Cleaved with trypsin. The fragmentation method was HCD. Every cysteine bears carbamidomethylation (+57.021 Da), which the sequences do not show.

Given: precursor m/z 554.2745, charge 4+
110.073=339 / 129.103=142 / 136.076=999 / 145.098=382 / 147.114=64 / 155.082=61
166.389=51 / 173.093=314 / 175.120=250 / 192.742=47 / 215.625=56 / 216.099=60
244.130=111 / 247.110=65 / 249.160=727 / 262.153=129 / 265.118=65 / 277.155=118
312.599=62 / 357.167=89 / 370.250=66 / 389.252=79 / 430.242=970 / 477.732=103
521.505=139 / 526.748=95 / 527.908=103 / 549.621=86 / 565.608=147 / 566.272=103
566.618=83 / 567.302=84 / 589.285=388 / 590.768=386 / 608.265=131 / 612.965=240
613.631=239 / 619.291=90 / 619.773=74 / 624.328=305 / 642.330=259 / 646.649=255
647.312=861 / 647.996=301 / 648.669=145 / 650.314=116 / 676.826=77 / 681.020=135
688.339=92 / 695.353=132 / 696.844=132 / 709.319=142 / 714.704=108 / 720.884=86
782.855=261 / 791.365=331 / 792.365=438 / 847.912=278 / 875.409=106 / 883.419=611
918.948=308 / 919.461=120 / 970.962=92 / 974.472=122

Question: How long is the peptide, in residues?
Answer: Peptide length = 22 residues.

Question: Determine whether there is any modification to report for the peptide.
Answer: No.

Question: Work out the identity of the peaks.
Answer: {"y1": 175.120, "y2": 262.153, "y4": 430.242, "y4^2": 215.625, "y5": 567.302, "y6": 624.328, "y7": 695.353, "y14^2": 676.826, "y16^2": 791.365, "y16^3": 527.908, "y17^2": 847.912, "y17^3": 565.608, "y18^2": 883.419, "y18^3": 589.285, "y19^2": 918.948, "y19^3": 612.965, "y20^3": 646.649, "b2": 277.155, "b13^2": 688.339, "y16-17^2": 782.855, "a2": 249.160, "internal TA-28": 145.098, "internal TA-18": 155.082, "internal TA": 173.093, "internal GSA": 216.099, "internal TAA": 244.130, "internal YT-18": 247.110, "internal YT": 265.118, "imm(H)": 110.073, "imm(Y)": 136.076}

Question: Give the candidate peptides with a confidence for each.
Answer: IYTAALNDRDQGGGSAGHPASR - 99%